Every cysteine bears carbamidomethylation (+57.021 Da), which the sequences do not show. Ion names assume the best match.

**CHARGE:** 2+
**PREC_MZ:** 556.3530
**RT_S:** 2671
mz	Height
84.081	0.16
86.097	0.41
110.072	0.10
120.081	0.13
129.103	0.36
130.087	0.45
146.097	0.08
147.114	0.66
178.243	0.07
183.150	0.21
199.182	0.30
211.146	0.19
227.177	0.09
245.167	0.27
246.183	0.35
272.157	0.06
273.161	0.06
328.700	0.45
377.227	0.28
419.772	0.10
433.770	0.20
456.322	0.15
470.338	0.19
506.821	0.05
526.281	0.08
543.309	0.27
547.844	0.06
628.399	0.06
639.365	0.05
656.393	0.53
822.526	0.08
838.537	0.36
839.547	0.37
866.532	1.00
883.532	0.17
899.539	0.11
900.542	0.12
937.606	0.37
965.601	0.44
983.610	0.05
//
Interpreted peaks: {"84.081": "imm. K-NH3", "86.097": "imm. L/I", "120.081": "imm. F", "129.103": "y1-H2O", "130.087": "y1-NH3", "147.114": "y1", "183.150": "internal IP-CO", "211.146": "internal IP", "245.167": "a2", "246.183": "y2", "272.157": "b4^2+", "273.161": "b2", "328.700": "b5^2+", "377.227": "b6^2+", "433.770": "b7^2+", "456.322": "y4", "526.281": "b4-NH3", "543.309": "b4", "547.844": "precursor-NH3^2+", "628.399": "a5", "639.365": "b5-NH3", "656.393": "b5", "822.526": "y7-NH3", "838.537": "a7", "839.547": "y7", "866.532": "b7", "937.606": "a8", "965.601": "b8"}
Interpretation: [+26.0157]-VFNRIPLVK [0.70] or something unlisted [0.30]

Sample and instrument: organism=Prevotella intermedia ATCC 25611 = DSM 20706. Recorded for this sample: strain: ATCC 25611; medium: brain-heart infusion and tryptic soy broth with hemin, vitamin K and cysteine; time: 24 h growth. Digestion was done with trypsin. The experiment used Orbitrap Fusion Lumos as its mass spectrometer.